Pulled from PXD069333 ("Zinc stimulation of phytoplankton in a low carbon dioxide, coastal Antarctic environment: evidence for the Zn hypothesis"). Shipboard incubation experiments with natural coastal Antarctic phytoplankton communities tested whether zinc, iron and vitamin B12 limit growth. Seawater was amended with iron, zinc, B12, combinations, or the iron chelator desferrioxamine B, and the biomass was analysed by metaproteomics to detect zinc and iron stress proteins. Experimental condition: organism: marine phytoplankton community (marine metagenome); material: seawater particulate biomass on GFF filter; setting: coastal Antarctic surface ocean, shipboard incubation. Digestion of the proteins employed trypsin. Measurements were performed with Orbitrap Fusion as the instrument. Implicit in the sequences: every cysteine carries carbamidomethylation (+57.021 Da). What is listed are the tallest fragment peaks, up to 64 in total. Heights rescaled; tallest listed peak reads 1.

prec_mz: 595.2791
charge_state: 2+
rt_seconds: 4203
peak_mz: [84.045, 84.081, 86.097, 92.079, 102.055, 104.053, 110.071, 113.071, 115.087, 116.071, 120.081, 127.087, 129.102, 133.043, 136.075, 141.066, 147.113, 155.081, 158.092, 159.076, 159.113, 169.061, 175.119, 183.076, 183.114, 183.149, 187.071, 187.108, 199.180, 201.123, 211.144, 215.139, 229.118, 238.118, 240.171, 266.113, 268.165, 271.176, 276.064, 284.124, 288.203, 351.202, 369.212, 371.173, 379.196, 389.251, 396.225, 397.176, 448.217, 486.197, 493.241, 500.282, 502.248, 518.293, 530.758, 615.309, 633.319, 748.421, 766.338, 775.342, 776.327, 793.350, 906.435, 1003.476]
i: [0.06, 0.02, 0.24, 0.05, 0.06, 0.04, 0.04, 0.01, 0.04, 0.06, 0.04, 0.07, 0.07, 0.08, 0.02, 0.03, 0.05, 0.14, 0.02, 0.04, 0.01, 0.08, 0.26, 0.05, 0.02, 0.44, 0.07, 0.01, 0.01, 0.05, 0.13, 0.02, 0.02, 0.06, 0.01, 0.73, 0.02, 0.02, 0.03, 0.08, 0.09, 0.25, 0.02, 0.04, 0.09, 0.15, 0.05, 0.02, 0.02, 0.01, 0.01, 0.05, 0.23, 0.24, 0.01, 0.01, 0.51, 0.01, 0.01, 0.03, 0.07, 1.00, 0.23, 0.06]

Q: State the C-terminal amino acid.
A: Arginine, R.

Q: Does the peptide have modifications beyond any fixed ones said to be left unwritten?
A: No.

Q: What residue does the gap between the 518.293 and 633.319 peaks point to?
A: The difference is 115.026, which corresponds to aspartate (D), residue mass 115.027.

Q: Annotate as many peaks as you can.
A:
* 175.119 = y_1 +R
* 288.203 = y_2 +L
* 389.251 = y_3 +T
* 518.293 = y_4 +E
* 633.319 = y_5 +D
* 793.350 = y_6 +C
* 397.176 = y_6^2+
* 906.435 = y_7 +L
* 502.248 = y_8^2+ +P
* 530.758 = y_9^2+ +G
* 187.071 = b_2 +EG
* 284.124 = b_3 +P
* 158.092 = y_1-NH3
* 271.176 = y_2-NH3
* 500.282 = y_4-H2O
* 615.309 = y_5-H2O
* 775.342 = y_6-H2O
* 776.327 = y_6-NH3
* 493.241 = y_8-H2O^2+
* 169.061 = b_2-H2O
* 266.113 = b_3-H2O
* 379.196 = b_4-H2O
* 102.055 = a_1
* 159.076 = a_2
* 127.087 = int(GP-CO)
* 155.081 = int(GP)
* 183.149 = int(PL-CO)
* 211.144 = int(PL)
* 215.139 = int(TL)
* 268.165 = int(GPL)
* 276.064 = int(CD)
* 371.173 = int(PLC)
* 84.045 = E-H2O immonium
* 86.097 = L/I immonium
* 133.043 = C(cam) immonium

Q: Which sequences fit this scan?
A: EGPLCDETLR (confidence 0.95)

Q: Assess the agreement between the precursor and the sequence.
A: The error is -0.7 ppm, given a calculated m/z of 595.2795.

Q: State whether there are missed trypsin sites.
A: None were missed.